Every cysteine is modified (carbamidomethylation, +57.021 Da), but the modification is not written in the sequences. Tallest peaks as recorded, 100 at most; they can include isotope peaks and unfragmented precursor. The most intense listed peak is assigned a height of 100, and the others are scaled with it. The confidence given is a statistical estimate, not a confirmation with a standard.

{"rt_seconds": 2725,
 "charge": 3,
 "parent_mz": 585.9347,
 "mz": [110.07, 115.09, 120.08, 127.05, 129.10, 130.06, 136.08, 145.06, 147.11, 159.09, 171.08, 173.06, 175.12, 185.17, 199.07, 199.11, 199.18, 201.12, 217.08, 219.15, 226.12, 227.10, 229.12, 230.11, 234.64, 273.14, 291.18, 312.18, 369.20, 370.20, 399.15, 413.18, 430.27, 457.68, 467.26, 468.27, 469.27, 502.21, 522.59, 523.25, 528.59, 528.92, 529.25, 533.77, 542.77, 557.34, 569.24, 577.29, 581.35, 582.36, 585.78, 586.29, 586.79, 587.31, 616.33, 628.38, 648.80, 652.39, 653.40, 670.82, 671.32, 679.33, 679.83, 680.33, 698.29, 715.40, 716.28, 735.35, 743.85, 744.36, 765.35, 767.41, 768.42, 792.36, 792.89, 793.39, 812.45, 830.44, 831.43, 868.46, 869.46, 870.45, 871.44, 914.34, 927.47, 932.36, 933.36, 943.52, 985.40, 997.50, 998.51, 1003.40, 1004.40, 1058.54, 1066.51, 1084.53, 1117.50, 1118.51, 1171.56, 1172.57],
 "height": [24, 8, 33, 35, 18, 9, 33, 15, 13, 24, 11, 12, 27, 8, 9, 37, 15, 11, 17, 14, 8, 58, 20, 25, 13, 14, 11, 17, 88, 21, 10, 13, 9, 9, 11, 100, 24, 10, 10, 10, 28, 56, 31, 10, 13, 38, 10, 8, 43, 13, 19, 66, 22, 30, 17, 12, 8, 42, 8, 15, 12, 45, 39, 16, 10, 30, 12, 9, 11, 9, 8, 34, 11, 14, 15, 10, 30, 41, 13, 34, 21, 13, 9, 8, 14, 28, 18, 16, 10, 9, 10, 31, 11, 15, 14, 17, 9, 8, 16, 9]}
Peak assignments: immonium H 110.07; a2 145.06; immonium W 159.09; b2 173.06; y1 175.12; y4^2 234.64; y5^2 291.18; y2 312.18; y3 369.20; y3 13C 370.20; b4 399.15; internal PEW 413.18; y4 468.27; y4 13C 469.27; y14^3 528.59; y10-18^2 533.77; y10^2 542.77; y11-18^2 577.29; y5 581.35; y5 13C 582.36; y6 652.39; y6 13C 653.40; y12-17^2 670.82; y12-17^2 13C 671.32; y12^2 679.33; y12^2 13C 679.83; y12^2 13C2 680.33; y13^2 743.85; y13^2 13C 744.36; y7 767.41; y7 13C 768.42; y8 868.46; y8 13C 869.46; y9 997.50; y9 13C 998.51; y10 1084.53; y11 1171.56; y11 13C 1172.57
Best hit: GDPEWSSETDALVGHR
Confidence: 99%
PTMs: none | Monoisotopic mass: 1754.7860 Da | Precursor error: -2.1 ppm | Share of listed intensity explained: 43% | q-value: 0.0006 | Neutral mass: 1754.782 Da | Stretches of unproven order: G1-D2
Likely co-fragmented peptide: LDIDSAPITAR, charge 2, m/z 586.32; its peaks: b2 229.12; y5 557.34; y6 628.38; y8 830.44; y9 943.52

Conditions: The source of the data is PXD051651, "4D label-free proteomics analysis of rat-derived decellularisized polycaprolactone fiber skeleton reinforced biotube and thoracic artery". The sample material stems from Rattus norvegicus. The sample: material: decellularized polycaprolactone fiber reinforced biotube. The digest was prepared with trypsin. Instrument: Orbitrap Fusion; fragmentation: HCD.